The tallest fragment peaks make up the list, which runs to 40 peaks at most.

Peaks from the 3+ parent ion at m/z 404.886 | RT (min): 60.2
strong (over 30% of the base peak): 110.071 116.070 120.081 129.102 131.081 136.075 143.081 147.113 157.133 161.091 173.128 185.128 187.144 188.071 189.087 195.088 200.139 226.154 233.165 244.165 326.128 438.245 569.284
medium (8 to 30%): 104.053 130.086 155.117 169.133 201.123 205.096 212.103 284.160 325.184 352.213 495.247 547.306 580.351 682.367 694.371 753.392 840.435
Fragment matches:
imm M: 104.053
imm H: 110.071
y1-H2O: 129.102
y1-NH3: 130.086
y1: 147.113
a2: 161.091
b2: 189.087
y2-H2O: 226.154
y2: 244.165
b3-H2O: 284.160
internal MGH: 326.128
y4: 438.245
y5: 569.284
y6: 682.367
y8: 840.435
First choice: STLASALMGHPK
Estimated confidence: 99%
Calculated monoisotopic mass: 1211.6332 Da
Share of listed intensity explained: 44%
Neutral mass: 1211.636 Da

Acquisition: The digest was prepared with trypsin. Note that the data were acquired on Q Exactive with HCD fragmentation.